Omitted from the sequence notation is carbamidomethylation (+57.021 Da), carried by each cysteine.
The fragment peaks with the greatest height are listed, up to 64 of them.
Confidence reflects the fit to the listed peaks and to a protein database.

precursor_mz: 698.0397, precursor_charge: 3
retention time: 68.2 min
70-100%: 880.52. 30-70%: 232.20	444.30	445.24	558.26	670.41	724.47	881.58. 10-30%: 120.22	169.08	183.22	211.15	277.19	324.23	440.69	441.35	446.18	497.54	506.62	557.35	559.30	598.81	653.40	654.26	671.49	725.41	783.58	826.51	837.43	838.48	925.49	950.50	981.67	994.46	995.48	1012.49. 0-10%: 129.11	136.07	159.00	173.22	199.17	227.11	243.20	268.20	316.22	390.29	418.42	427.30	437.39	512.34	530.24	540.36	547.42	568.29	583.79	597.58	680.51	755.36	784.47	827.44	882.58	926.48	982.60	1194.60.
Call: APVNWEEVSVTPIILPDGR - very strong
Modified residues: none; Formula: C95H150N24O29; Theoretical neutral mass: 2091.1001 Da; Precursor error: -1.3 ppm; Share of listed intensity explained: 53%; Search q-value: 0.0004; Protein: Isocitrate dehydrogenase [NAD] subunit, mitochondrial (A0A913Y7L0); Neutral mass: 2091.097 Da; Residues the ladder does not order: A1-P2, N4-W5, P16-D17, G18-R19
Peak labels: y2 at 232.20, y4 at 444.30, y5 at 557.35, y6 at 670.41, y7 at 783.58, y8 at 880.52, y9 at 981.67, b2 at 169.08, b3 at 268.20, b5 at 568.29, b7 at 826.51, b8 at 925.49, b9 at 1012.49, y4-NH3 at 427.30, y6-NH3 at 653.40, b9-H2O at 994.46, b10-H2O++ at 547.42, b11-H2O at 1194.60, b18-H2O++ at 950.50, imm(W) at 159.00, y6-NH3 13C at 654.26, y6 13C at 671.49, y7 13C at 784.47, b7 13C at 827.44, y8 13C at 881.58, b8 13C at 926.48, b9-H2O 13C at 995.48

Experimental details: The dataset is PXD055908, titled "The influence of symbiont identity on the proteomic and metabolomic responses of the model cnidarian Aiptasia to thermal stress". The sample analysed here came from Exaiptasia diaphana. Recorded for this sample: material: host tissue fraction (symbionts removed). The enzyme used for digestion was trypsin. Instrument = Orbitrap Fusion Lumos; fragmentation = HCD. MS2 resolution: low (0.5 m/z tolerance).